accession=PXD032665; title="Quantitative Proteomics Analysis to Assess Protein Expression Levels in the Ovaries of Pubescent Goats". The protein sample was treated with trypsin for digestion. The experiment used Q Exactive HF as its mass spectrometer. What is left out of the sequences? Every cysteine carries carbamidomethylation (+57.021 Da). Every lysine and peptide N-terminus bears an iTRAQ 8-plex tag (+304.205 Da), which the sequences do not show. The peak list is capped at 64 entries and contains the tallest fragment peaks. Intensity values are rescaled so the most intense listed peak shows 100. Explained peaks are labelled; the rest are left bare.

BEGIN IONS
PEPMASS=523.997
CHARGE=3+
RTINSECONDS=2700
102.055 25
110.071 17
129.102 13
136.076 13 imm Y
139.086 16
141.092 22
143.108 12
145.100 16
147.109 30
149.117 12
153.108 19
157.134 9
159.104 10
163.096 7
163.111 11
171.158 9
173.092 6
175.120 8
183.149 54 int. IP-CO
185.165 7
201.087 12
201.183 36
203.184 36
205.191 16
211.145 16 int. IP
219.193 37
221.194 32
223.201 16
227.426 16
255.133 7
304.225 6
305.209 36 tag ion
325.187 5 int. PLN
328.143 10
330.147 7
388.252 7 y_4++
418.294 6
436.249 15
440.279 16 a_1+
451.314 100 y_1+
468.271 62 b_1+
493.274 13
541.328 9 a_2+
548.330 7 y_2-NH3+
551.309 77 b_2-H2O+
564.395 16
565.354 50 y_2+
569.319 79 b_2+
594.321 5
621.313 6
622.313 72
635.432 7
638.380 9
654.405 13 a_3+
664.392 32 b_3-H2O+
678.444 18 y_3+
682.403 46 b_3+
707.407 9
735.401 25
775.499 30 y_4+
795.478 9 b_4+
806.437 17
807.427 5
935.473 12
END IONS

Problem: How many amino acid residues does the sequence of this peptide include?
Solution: A total of 8 residues.

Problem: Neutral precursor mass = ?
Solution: That works out to 1568.969 Da: (m/z − 1.00728) × 3.

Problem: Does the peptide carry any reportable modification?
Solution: Nope.

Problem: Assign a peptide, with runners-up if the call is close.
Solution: YTIIPLNK (99%)

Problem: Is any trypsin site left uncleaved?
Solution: Zero missed sites.